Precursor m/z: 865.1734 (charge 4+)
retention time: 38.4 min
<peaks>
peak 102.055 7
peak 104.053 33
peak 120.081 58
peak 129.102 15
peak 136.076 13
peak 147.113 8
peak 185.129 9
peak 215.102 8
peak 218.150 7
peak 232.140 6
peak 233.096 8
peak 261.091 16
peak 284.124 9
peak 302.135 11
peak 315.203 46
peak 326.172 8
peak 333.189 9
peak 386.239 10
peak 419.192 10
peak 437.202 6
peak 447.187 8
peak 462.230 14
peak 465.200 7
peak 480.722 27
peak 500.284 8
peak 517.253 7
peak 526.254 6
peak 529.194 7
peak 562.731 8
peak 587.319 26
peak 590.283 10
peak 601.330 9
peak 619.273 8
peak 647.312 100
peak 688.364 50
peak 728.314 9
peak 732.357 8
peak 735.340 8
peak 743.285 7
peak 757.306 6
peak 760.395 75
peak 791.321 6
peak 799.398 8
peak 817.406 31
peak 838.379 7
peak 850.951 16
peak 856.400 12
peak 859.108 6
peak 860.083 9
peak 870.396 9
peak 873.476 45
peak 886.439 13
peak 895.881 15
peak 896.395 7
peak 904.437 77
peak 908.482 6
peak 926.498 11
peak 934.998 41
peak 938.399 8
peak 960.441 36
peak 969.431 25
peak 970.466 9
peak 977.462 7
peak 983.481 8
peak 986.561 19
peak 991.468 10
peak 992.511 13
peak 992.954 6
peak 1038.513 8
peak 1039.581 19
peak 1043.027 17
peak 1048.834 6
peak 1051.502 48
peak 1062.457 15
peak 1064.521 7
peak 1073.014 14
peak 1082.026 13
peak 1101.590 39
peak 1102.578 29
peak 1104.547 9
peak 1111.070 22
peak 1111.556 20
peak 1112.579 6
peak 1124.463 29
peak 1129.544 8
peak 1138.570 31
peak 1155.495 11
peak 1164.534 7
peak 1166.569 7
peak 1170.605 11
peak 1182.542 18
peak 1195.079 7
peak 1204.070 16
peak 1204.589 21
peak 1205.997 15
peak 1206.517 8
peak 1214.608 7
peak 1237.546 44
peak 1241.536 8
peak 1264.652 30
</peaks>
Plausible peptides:
#1 AMEASDKEFGELPGVLKGN(deam)TSLMFSETSNAPAK | favoured, 65%
#2 something unlisted | outside chance, 35%
Measured neutral mass: 3456.664 Da
What each peak is: 904.437 [y9], 120.081 [imm. F], 688.364 [y7], 1051.502 [y10], 315.203 [y3], 104.053 [imm. M], 817.406 [y8], 1138.570 [b22 2+], 587.319 [y6], 1182.542 [y11], 1204.070 [b23 2+], 129.102 [y1-H2O], 1073.014 [b21-H2O 2+], 1082.026 [b21 2+], 886.439 [y9-H2O], 386.239 [y4], 799.398 [y8-H2O], 500.284 [y5], 1129.544 [y32 3+], 1038.513 [b20 2+], 147.113 [y1], 102.055 [imm. E], 517.253 [y10-H2O 2+], 1164.534 [y11-H2O], 465.200 [int. FSET], 1195.079 [b23-H2O 2+], 218.150 [y2], 526.254 [y10 2+]

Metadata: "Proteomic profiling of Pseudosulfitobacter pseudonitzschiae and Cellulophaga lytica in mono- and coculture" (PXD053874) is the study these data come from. Species in the dataset: Cellulophaga lytica and Pseudosulfitobacter pseudonitzschiae. Protease used: trypsin. Acquisition details: instrument Orbitrap Exploris 480, fragmentation HCD.